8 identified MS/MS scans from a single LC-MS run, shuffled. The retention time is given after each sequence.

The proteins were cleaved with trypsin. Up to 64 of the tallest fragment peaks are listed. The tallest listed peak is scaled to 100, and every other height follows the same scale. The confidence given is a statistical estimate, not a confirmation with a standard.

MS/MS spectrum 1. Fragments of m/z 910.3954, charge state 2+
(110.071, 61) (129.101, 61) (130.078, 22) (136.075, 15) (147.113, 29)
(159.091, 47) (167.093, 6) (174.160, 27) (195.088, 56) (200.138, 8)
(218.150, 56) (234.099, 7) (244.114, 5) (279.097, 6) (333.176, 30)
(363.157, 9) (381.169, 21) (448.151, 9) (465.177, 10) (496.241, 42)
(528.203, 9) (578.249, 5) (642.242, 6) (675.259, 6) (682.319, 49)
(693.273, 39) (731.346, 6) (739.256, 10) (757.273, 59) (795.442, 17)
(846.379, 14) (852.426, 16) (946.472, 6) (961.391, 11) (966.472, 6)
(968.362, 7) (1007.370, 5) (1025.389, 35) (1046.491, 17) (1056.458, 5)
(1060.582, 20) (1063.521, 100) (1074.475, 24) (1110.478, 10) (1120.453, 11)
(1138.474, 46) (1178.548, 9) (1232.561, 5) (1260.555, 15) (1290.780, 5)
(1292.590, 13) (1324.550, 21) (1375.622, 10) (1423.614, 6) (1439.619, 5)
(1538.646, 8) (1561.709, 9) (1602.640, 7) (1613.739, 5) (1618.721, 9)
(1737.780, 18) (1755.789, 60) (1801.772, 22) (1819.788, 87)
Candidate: HGWM[+15.9949]NDPNGLWYDAK [firm]
Assignments: y9 = 1063.521, precursor = 1819.788, imm(H) = 110.071, y1-H2O = 129.101, b6 = 757.273, b2 = 195.088, y2 = 218.150, y5 = 682.319, imm(W) = 159.091, b10 = 1138.474, y4 = 496.241, b6-CH4SO = 693.273, b9 = 1025.389, y3 = 333.176, y1 = 147.113, b10-CH4SO = 1074.475, b11 = 1324.550, b3 = 381.169, y9-NH3 = 1046.491, y7 = 852.426, b11-CH4SO = 1260.555, imm(Y) = 136.075, y11 = 1292.590, b9-CH4SO = 961.391, b10-H2O = 1120.453, b6-H2O = 739.256, internal-WYD = 465.177, y12-CH4SO = 1375.622, a10 = 1110.478, b3-H2O = 363.157, y14-CH4SO = 1618.721, y10 = 1178.548, y13-CH4SO = 1561.709, b4 = 528.203, b13-CH4SO = 1538.646, y2-H2O = 200.138, b13 = 1602.640, b8 = 968.362, a2 = 167.093, y8 = 966.472, b5 = 642.242, b12-CH4SO = 1423.614, internal-YD = 279.097, internal-PNGLWY = 731.346, y12 = 1439.619, b9-H2O = 1007.370, b5-CH4SO = 578.249
Eluted at 30.9 min

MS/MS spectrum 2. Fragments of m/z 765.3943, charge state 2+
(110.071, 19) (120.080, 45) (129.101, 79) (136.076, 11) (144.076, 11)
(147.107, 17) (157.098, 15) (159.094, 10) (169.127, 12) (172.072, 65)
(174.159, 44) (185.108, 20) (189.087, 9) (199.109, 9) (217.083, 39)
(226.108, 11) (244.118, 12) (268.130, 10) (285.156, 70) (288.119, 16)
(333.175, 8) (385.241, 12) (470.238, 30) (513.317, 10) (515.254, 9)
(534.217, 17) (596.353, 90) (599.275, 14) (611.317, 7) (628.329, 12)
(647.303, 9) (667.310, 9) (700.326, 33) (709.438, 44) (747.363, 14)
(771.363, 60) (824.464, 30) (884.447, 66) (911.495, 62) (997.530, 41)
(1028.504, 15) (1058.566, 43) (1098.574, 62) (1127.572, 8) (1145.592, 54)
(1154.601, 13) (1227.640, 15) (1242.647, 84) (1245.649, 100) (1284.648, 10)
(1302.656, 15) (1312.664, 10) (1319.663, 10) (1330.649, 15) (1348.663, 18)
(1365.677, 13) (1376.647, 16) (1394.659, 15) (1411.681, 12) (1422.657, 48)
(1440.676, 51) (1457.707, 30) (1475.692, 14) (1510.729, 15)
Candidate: NGIFTLLATEHDAK [good]
Assignments: y11 = 1245.649, y1-H2O = 129.101, b3 = 285.156, y8 = 884.447, b2 = 172.072, y10 = 1098.574, y7 = 771.363, imm(F) = 120.080, y9 = 997.530, y6 = 700.326, y4 = 470.238, imm(H) = 110.071, y11-H2O = 1227.640, y5 = 599.275, b13-H2O = 1365.677, a2 = 144.076, b12 = 1312.664, b3-NH3 = 268.130, b5-H2O = 515.254, y3 = 333.175
Eluted at 45.0 min

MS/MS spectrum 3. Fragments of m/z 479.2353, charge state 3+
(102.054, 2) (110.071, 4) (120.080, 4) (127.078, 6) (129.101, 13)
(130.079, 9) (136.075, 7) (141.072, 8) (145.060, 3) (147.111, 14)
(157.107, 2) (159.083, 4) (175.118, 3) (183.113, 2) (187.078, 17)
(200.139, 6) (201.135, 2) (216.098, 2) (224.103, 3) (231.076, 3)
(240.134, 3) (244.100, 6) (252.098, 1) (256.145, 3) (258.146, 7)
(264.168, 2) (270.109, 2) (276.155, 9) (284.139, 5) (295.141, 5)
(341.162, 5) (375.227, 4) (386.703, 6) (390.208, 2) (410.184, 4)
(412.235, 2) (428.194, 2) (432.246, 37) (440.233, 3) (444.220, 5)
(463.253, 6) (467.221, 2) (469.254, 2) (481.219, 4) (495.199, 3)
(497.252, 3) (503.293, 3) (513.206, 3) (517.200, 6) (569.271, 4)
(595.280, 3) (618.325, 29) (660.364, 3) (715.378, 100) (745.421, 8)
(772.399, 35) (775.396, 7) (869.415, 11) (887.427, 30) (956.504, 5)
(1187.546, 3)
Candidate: YWKADGPWGVEK [good]
Assignments: y6 = 715.378, y4 = 432.246, y7 = 772.399, y8 = 887.427, y5 = 618.325, y1 = 147.111, y1-H2O = 129.101, y8-H2O = 869.415, y2 = 276.155, y2-H2O = 258.146, imm(Y) = 136.075, internal-KA = 200.139, y7++ = 386.703, y8++ = 444.220, internal-PW = 284.139, internal-GPW = 341.162, internal-PWGVE = 569.271, y3 = 375.227, internal-PWGV = 440.233, internal-PW-CO = 256.145, imm(E) = 102.054, internal-DGP = 270.109
Eluted at 14.4 min

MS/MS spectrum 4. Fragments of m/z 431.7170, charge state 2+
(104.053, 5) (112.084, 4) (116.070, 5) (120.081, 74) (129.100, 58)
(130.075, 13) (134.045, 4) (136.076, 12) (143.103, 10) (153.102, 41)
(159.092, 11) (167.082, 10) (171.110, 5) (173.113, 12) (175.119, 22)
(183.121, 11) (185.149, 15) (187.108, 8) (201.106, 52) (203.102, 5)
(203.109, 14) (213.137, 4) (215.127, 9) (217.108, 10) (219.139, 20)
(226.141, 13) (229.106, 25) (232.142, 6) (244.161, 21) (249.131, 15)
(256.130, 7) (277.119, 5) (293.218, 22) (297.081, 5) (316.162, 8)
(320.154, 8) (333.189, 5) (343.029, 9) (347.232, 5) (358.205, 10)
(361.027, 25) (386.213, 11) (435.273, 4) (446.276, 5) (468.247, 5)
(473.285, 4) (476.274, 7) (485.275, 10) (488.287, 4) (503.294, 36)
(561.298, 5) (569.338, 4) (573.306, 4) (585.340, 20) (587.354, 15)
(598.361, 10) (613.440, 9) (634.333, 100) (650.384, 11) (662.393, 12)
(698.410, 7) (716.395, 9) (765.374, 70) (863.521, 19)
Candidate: PMMGITGR [firm]
Assignments: y6 = 634.333, y7 = 765.374, a2 = 201.106, y5 = 503.294, y1 = 175.119, y4-NH3++ = 215.127, y3-NH3 = 316.162, y2 = 232.142, y4 = 446.276, y3 = 333.189, imm(M) = 104.053
Eluted at 21.5 min

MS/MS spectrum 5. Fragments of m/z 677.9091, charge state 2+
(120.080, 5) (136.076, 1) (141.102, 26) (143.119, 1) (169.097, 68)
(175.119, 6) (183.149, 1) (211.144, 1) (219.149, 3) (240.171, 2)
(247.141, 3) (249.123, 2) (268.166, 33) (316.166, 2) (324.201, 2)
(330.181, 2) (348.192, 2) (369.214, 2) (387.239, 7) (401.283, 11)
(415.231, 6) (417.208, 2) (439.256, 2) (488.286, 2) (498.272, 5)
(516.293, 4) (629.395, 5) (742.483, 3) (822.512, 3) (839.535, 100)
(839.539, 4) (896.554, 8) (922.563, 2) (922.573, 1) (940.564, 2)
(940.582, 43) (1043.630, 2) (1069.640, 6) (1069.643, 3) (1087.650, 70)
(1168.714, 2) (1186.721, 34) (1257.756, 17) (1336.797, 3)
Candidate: PAVFTPILDLLR [firm]
Assignments: y7 = 839.535, y9 = 1087.650, b2 = 169.097, y8 = 940.582, y10 = 1186.721, b3 = 268.166, a2 = 141.102, y11 = 1257.756, y3 = 401.283, a4 = 387.239, b4 = 415.231, y1 = 175.119, y9-H2O = 1069.640, b5-H2O = 498.272, y5 = 629.395, imm(F) = 120.080, y7-NH3 = 822.512, y6 = 742.483, internal-PILD = 439.256, a3 = 240.171, y10-H2O = 1168.714, internal-FT = 249.123, internal-VFT = 348.192, internal-VFT-H2O = 330.181, internal-PI-CO = 183.149, y8-H2O = 922.573, internal-PI = 211.144
Eluted at 85.0 min

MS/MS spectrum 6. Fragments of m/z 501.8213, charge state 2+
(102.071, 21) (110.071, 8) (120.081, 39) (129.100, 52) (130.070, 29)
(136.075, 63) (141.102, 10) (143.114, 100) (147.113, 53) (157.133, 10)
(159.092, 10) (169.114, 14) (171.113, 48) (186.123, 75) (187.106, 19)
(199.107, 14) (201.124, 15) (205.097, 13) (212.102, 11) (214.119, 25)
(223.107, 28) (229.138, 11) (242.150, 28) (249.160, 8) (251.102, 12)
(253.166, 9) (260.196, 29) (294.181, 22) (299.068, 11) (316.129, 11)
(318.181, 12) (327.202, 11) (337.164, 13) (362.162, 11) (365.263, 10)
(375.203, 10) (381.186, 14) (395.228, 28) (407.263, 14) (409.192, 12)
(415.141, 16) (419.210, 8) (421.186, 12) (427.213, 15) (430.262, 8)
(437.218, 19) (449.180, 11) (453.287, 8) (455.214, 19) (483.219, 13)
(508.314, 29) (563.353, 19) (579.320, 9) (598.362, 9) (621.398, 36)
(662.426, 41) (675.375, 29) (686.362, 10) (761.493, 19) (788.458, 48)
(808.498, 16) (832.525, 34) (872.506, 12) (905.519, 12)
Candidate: GIAVVGVFLK [firm]
Assignments: y1 = 147.113, y1-H2O = 129.100, b2 = 171.113, y6 = 662.426, imm(F) = 120.081, y8 = 832.525, y2 = 260.196, b3 = 242.150, y5 = 563.353, y7 = 761.493, y3 = 407.263, internal-AVVG = 327.202
Eluted at 54.8 min

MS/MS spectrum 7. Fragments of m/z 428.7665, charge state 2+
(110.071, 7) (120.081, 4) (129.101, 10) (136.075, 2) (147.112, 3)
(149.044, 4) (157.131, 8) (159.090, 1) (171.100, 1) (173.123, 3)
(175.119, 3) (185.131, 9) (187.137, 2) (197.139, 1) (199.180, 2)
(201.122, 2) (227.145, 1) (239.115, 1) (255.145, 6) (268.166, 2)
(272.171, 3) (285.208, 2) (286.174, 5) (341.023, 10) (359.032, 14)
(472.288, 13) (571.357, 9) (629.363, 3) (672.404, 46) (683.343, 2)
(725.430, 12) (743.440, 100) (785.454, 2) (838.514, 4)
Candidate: LATVTRVP [good]
Assignments: y7 = 743.440, y6 = 672.404, y4 = 472.288, y7-H2O = 725.430, b2 = 185.131, y5 = 571.357, a2 = 157.131, b3 = 286.174, internal-TV = 201.122, b3-H2O = 268.166
Eluted at 15.8 min

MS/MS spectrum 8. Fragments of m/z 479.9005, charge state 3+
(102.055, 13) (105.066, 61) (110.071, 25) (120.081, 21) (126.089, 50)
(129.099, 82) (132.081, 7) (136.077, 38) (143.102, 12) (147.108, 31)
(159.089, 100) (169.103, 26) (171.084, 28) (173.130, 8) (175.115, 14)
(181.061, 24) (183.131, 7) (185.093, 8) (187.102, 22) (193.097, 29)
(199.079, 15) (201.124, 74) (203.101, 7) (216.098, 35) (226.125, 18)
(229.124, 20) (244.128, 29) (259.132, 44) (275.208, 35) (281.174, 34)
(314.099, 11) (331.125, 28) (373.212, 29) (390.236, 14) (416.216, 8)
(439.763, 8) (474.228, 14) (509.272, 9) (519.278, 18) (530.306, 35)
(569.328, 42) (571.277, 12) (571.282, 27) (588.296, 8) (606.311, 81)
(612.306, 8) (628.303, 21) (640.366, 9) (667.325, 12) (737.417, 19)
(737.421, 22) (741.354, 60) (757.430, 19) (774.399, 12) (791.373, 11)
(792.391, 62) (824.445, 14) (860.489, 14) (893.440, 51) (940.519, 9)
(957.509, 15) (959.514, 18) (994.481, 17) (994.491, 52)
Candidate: SQDITTWSEDKK [firm]
Assignments: y5 = 606.311, y6 = 792.391, y7 = 893.440, y2 = 275.208, b2 = 216.098, y3-NH3 = 373.212, b3 = 331.125, y4 = 519.278, y8 = 994.481, precursor-NH3+++ = 474.228, y3 = 390.236, imm(E) = 102.055, y11-NH3++ = 667.325, b3-NH3 = 314.099, y5-H2O = 588.296
Eluted at 7.9 min